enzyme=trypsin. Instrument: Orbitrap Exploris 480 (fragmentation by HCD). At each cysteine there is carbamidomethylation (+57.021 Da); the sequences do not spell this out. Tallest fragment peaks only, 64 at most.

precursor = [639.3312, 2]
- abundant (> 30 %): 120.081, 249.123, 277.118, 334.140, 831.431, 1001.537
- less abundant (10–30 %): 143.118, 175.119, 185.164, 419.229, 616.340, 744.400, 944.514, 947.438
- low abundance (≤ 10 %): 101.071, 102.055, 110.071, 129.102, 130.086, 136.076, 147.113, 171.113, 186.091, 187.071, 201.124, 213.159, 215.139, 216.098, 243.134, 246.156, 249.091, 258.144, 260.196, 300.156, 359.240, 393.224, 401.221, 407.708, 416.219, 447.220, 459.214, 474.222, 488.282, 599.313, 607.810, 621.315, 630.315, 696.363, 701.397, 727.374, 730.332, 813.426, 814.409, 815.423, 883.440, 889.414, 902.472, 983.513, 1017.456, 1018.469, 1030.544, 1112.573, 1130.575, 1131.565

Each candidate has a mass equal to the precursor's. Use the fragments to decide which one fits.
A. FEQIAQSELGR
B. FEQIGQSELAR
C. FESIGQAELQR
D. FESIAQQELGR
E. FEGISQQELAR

E, peptide FEGISQQELAR. Matches among the b and y ions: 4 for A, 7 for B, 7 for C, 5 for D and 14 for E.

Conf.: 0.99
Ions assigned:
- y1, 175.12
- y2, 246.16
- y3, 359.24
- y4, 488.28
- y5, 616.34
- y6, 744.40
- y7, 831.43
- y7²⁺, 416.22
- y8, 944.51
- y9, 1001.54
- y10, 1130.58
- b2, 277.12
- b3, 334.14
- b4, 447.22
- y5-NH3, 599.31
- y6-NH3, 727.37
- y7-H2O, 813.43
- y7-NH3, 814.41
- y7-NH3²⁺, 407.71
- y10-H2O, 1112.57
- a2, 249.12
- a4, 419.23
- int GI-CO, 143.12
- int GI, 171.11
- int EG, 187.07
- int IS, 201.12
- int EL-CO, 215.14
- int SQ, 216.10
- int EL, 243.13
- int GIS, 258.14
- int EGI, 300.16
- imm. Q, 101.07
- imm. E, 102.06
- imm. F, 120.08